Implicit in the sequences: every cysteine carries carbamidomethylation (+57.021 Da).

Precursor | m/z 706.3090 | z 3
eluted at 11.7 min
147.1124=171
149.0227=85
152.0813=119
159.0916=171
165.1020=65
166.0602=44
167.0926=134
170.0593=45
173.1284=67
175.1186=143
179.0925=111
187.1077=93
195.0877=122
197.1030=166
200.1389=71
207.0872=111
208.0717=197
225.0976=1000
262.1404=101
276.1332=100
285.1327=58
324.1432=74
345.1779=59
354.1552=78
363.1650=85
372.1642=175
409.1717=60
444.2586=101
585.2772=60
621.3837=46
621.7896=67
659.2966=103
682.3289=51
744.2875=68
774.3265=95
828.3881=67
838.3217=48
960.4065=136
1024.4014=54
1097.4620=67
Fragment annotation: 147.11: y_1 +K, 262.14: y_2 +D, 409.17: y_3 +M(+15.99), 838.32: y_7, 1024.40: y_8 +W, 225.10: b_2 +SH, 372.16: b_3 +F, 828.39: b_7, 345.18: y_3-CH4SO, 659.30: y_6-CH4SO, 774.33: y_7-CH4SO, 960.41: y_8-CH4SO, 1097.46: y_9-CH4SO, 207.09: b_2-H2O, 354.16: b_3-H2O, 682.33: b_6-H2O, 197.10: a_2, 276.13: internal FQ, 285.13: internal HF, 324.14: internal HW, 363.17: internal FQS, 159.09: immonium W
First choice: SHFQSLQQHWDANEM(+15.99)DK (almost certain, 99%)
Molecular formula: C90H129N27O31S; Monoisotopic mass: 2115.9069 Da; Precursor mass error: -0.8 ppm; Intensity explained: 65%; Backbone bonds with an ion: 8 of 16; Precursor neutral mass: 2115.905 Da; Order taken from the database: S1-H2, Q4-Q7, Q8-H9, D11-E14

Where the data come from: Peptides were produced with trypsin as the protease. Instrument: Q Exactive; fragmentation: HCD.